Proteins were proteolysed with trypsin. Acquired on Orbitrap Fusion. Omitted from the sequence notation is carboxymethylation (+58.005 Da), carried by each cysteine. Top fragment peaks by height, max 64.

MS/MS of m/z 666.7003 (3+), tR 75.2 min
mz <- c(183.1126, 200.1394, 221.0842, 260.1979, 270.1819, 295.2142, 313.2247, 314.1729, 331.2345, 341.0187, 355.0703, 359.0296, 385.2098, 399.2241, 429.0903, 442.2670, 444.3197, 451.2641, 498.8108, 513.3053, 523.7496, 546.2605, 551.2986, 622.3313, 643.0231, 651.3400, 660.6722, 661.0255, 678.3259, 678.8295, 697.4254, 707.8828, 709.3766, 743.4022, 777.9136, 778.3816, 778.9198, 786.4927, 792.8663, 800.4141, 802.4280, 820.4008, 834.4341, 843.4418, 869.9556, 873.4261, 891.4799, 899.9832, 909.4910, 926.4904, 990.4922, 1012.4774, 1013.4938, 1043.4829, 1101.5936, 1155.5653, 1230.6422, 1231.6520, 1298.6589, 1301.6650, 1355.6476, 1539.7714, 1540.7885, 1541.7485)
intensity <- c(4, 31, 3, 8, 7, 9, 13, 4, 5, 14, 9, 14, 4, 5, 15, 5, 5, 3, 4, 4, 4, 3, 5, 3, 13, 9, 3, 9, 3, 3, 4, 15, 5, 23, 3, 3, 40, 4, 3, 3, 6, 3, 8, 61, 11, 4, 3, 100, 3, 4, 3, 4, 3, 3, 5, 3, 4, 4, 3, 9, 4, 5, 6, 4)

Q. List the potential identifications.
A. AKLEAAIAEAEDRGELALK
Match confidence: very strong
Alternative assignments: none in contention

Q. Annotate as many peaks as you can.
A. y2+ 260.1979 | y3+ 331.2345 | y4+ 444.3197 | y7+ 786.4927 | y8++ 451.2641 | y10+ 1101.5936 | y10++ 551.2986 | y11+ 1230.6422 | y12+ 1301.6650 | y12++ 651.3400 | y13++ 707.8828 | y14++ 743.4022 | y15++ 778.9198 | y16++ 843.4418 | y17++ 899.9832 | y18+++ 643.0231 | b2+ 200.1394 | b3+ 313.2247 | b4+ 442.2670 | b5+ 513.3053 | b7+ 697.4254 | b16++ 834.4341 | b17++ 869.9556 | b18++ 926.4904 | b2-NH3+ 183.1126 | b3-H2O+ 295.2142 | precursor-NH3+++ 661.0255 | internal-LEA 314.1729 | internal-LEAA 385.2098 | y11+ M+1 1231.6520